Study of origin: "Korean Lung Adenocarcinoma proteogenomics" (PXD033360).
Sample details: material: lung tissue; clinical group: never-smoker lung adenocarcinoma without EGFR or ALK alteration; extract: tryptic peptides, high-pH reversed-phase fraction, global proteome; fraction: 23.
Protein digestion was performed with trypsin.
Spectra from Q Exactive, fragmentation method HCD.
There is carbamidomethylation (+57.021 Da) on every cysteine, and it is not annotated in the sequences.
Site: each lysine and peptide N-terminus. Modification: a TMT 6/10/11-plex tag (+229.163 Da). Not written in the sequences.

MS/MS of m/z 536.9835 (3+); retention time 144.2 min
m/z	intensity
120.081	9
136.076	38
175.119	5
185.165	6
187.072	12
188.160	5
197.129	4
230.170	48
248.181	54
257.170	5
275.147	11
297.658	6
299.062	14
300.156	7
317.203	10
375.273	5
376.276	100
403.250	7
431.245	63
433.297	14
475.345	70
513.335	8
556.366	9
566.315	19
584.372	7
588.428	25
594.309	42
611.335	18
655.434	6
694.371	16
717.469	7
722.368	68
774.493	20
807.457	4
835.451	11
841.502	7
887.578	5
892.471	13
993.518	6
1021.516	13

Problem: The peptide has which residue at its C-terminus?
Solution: That is lysine (K).

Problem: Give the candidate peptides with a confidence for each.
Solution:
- SNYQLGELVK: high, 99%

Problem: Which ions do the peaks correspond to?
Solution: {"376.276": "y1 +K", "475.345": "y2 +V", "588.428": "y3 +L", "717.469": "y4 +E", "774.493": "y5 +G", "887.578": "y6 +L", "317.203": "b1 +S", "431.245": "b2 +N", "594.309": "b3 +Y", "722.368": "b4 +Q", "835.451": "b5 +L", "892.471": "b6 +G", "1021.516": "b7 +E", "403.250": "a2", "566.315": "a3", "694.371": "a4", "807.457": "a5", "993.518": "a7", "187.072": "GE internal", "300.156": "LGE internal", "136.076": "imm Y", "230.170": "cleaved tag"}

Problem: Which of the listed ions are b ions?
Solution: b1, b2, b3, b4, b5, b6 and b7.

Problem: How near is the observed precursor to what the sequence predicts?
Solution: From the calculated m/z, 536.9836, an error of -0.1 ppm follows.

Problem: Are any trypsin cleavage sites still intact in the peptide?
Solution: The peptide contains none.

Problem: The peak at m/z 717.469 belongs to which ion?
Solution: Identity of m/z 717.469: y4 - the last 4 residues (ELVK), charge 1+.